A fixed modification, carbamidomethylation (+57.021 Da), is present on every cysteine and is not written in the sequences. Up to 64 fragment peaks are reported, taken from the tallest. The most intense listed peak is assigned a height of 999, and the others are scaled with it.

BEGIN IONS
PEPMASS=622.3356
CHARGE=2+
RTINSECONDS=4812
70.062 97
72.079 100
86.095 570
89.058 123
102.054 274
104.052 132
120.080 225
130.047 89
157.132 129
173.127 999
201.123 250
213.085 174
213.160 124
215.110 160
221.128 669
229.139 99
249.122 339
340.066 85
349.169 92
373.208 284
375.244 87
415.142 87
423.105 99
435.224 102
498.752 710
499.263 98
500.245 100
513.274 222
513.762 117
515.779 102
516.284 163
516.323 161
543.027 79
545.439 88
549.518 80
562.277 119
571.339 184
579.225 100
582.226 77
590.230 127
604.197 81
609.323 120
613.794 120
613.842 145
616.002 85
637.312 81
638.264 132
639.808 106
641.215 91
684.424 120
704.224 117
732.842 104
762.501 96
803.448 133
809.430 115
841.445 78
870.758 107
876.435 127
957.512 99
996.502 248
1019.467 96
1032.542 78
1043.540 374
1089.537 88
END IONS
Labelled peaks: y3 (349.169), y5 (609.323), y7 (809.430), y9 (1043.540), b2 (201.123), b4 (435.224), y9-18^2 (513.274), y9-17^2 (513.762), a2 (173.127), imm(V) (72.079), imm(L/I) (86.095), imm(F) (120.080)
Suggested sequence: SLSFTVFLDSK, very likely
Mods: none
Formula: C58H90N12O18
Mass error: +5.7 ppm
Observed mass: 1242.657 Da
Residues whose order the peaks leave open: S1-L2, S3-F4, T5-V6, F7-L8, D9-K11

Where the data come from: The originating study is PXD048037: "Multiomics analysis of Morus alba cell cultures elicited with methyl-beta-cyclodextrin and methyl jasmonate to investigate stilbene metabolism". Sampled organism(s): Morus alba. The sample: material: suspension culture cells; extract: total protein, phenol extraction, tryptic digest; time: 72 h. Cleaved with trypsin. Which instrument and fragmentation? 6550 iFunnel Q-TOF LC/MS and CID.